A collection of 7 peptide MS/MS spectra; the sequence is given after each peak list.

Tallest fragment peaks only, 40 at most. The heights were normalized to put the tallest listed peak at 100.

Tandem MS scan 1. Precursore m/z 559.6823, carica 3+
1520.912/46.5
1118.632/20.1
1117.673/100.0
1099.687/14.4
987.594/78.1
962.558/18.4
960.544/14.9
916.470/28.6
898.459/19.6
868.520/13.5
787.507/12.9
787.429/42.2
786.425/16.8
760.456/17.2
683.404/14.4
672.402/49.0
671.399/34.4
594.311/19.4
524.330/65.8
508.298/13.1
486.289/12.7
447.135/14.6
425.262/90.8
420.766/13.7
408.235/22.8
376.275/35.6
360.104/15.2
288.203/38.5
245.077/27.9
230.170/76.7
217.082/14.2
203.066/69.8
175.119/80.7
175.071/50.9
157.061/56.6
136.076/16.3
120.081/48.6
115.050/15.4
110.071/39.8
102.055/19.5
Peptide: (+229.16)-AK(+229.16)EALQAMK(+229.16) (prob. 90%)
Mods: a TMT 6/10/11-plex tag on the N-terminus, a TMT 6/10/11-plex tag on K2 and a TMT 6/10/11-plex tag on K9
Chemical formula: C66[13C]12H136N15[15N]3O19S
Precursor mass error: -0.8 ppm
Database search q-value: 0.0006
Protein: Kazrin (KAZN, Q674X7)
Location: 134-142
Organism: Homo sapiens
Fragment assignments: 376.275 y(1), 787.507 b(3), 1099.687 b(6), 420.766 b(4)-H2O 2+, 102.055 imm. E, 230.170 cleaved tag

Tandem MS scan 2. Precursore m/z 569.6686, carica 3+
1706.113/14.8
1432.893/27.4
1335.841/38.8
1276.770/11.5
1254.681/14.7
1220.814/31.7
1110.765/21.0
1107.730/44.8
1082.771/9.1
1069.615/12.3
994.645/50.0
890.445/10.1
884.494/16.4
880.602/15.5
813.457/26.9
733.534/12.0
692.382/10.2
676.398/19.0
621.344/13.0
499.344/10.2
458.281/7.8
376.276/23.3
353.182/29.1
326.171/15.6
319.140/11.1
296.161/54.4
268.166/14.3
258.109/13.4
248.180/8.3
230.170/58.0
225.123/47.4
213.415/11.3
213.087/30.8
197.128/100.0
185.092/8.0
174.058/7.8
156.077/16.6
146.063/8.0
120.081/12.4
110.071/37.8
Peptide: (+42.01)-MTPDLLNFK(+229.16)K(+229.16) (prob. 99%)
Mods: acetylation on the N-terminus, a TMT 6/10/11-plex tag on K9 and a TMT 6/10/11-plex tag on K10
Chemical formula: C73[13C]8H133N15[15N]2O20S
Precursor mass error: -0.2 ppm
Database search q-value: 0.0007
Fragment assignments: 376.276 y(1), 733.534 y(2), 880.602 y(3), 994.645 y(4), 1107.730 y(5), 1220.814 y(6), 1335.841 y(7), 1432.893 y(8), 174.058 b(1), 146.063 a(1), 326.171 int. PDL, 120.081 imm. F, 230.170 cleaved tag

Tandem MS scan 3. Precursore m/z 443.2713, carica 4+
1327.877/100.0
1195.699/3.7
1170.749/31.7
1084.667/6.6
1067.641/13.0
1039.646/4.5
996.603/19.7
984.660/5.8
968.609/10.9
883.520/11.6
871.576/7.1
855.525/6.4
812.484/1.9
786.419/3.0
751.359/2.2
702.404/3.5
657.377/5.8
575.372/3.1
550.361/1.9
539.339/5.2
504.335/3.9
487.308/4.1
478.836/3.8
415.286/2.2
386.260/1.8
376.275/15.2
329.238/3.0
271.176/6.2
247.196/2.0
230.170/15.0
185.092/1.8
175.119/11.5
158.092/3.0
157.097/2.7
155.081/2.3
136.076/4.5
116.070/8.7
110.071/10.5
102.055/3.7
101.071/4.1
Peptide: (+229.16)-LRPESALAQAQK(+229.16) (prob. 99%)
Mods: a TMT 6/10/11-plex tag on the N-terminus and a TMT 6/10/11-plex tag on K12
Chemical formula: C72[13C]8H138N20[15N]2O22
Precursor mass error: -0.2 ppm
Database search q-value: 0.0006
Protein: Mitochondrial import receptor subunit TOM70 (TOMM70, O94826)
Location: 430-441
Organism: Homo sapiens
Fragment assignments: 376.275 y(1), 504.335 y(2), 575.372 y(3), 812.484 b(5), 883.520 b(6), 996.603 b(7), 1067.641 b(8), 1195.699 b(9), 487.308 y(2)-NH3, 855.525 a(6), 968.609 a(7), 1039.646 a(8), 101.071 imm. Q, 102.055 imm. E, 230.170 cleaved tag

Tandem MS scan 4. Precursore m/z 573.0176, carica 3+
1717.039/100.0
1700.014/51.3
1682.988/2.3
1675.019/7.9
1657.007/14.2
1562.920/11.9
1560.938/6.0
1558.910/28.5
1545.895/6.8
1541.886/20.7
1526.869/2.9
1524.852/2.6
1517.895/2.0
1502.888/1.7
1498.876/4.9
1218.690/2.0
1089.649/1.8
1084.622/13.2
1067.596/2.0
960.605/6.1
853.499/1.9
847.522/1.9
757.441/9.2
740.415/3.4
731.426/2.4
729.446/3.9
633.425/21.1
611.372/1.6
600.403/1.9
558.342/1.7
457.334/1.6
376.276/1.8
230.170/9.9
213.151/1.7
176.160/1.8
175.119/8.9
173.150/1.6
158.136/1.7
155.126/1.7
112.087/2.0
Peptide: (+229.16)-LREEIVDK(+229.16)TR (prob. 99%)
Mods: a TMT 6/10/11-plex tag on the N-terminus and a TMT 6/10/11-plex tag on K8
Chemical formula: C69[13C]8H135N19[15N]2O22
Precursor mass error: +0.6 ppm
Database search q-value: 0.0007
Protein: Periplakin (PPL, O60437)
Location: 1251-1260
Organism: Homo sapiens
Fragment assignments: 175.119 y(1), 633.425 y(3), 847.522 y(5), 960.605 y(6), 1089.649 y(7), 1218.690 y(8), 757.441 b(4), 1084.622 b(7), 731.426 y(4)-NH3, 611.372 b(3)-NH3, 740.415 b(4)-NH3, 853.499 b(5)-NH3, 1067.596 b(7)-NH3, 600.403 a(3), 729.446 a(4), 1717.039 precursor, 112.087 imm. R-NH3, 230.170 cleaved tag

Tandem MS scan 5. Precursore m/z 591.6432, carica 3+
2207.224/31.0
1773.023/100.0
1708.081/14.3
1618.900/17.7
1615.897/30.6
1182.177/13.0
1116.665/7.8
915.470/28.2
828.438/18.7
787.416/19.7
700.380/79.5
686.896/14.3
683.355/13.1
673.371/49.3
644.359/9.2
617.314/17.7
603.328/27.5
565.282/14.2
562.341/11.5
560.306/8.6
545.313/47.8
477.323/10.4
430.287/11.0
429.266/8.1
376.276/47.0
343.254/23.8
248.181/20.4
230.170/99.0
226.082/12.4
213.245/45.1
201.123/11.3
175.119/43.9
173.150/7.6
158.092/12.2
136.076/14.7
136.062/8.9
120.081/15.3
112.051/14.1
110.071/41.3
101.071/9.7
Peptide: (+229.16)-ISDQNASGAPPMTVR (prob. 99%)
Mods: a TMT 6/10/11-plex tag on the N-terminus
Chemical formula: C71[13C]4H126N21[15N]O25S
Precursor mass error: -0.7 ppm
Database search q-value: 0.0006
Protein: TBC1 domain family member 22B (TBC1D22B, Q9NU19)
Location: 167-181
Organism: Homo sapiens
Fragment assignments: 175.119 y(1), 603.328 y(5), 700.380 y(6), 828.438 y(8), 915.470 y(9), 343.254 b(1), 430.287 b(2), 545.313 b(3), 673.371 b(4), 787.416 b(5), 158.092 y(1)-NH3, 683.355 y(6)-NH3, 101.071 imm. Q, 230.170 cleaved tag

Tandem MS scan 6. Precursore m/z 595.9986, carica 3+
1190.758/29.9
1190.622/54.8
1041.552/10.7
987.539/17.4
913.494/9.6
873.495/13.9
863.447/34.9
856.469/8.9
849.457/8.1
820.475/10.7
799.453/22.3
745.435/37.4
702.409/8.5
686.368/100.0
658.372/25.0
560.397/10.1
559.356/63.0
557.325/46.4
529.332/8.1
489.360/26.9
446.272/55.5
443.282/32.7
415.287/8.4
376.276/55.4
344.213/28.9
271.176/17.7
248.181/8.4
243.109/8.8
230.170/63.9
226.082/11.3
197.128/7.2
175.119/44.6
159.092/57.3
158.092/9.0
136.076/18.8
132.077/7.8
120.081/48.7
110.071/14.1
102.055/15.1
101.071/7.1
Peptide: (+229.16)-NVNELNQWLSALR (prob. 99%)
Mods: a TMT 6/10/11-plex tag on the N-terminus
Chemical formula: C76[13C]4H129N22[15N]O23
Precursor mass error: +0.2 ppm
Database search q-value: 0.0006
Protein: RasGAP-activating-like protein 1 (RASAL1, O95294)
Location: 656-668
Organism: Homo sapiens
Fragment assignments: 175.119 y(1), 446.272 y(4), 559.356 y(5), 745.435 y(6), 873.495 y(7), 987.539 y(8), 344.213 b(1), 443.282 b(2), 557.325 b(3), 686.368 b(4), 799.453 b(5), 913.494 b(6), 1041.552 b(7), 158.092 y(1)-NH3, 271.176 y(2)-NH3, 856.469 y(7)-NH3, 415.287 a(2), 529.332 a(3), 658.372 a(4), 243.109 int. NQ, 101.071 imm. Q, 102.055 imm. E, 159.092 imm. W, 230.170 cleaved tag

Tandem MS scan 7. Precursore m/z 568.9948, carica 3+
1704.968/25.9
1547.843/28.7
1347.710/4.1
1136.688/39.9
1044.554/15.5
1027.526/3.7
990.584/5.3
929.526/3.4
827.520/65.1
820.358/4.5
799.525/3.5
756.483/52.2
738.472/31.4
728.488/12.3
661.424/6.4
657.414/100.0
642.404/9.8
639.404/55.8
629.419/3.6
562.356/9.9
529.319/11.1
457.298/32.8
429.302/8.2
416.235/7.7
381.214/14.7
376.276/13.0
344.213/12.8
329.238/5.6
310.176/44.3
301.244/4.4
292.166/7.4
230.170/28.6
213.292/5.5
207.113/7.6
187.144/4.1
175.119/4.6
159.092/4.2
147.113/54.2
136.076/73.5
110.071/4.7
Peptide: (+229.16)-VSLERDDVWK(+229.16) (prob. 90%)
Mods: a TMT 6/10/11-plex tag on the N-terminus and a TMT 6/10/11-plex tag on K10
Chemical formula: C71[13C]8H127N17[15N]2O22
Precursor mass error: +0.8 ppm
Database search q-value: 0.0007
Protein: Protein DOP1B (DOP1B, Q9Y3R5)
Location: 609-618
Organism: Homo sapiens
Fragment assignments: 376.276 y(1), 562.356 y(2), 661.424 y(3), 329.238 b(1), 929.526 b(6), 1044.554 b(7), 1027.526 b(7)-NH3, 301.244 a(1), 1704.968 precursor, 159.092 imm. W, 230.170 cleaved tag

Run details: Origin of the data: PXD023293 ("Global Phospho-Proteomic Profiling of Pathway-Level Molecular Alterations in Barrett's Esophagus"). Taxonomy: Homo sapiens. Proteins were proteolysed with trypsin. Data acquired on Q Exactive HF-X. Multiply charged fragments may be listed at their singly charged m/z, since the data were charge-deconvoluted.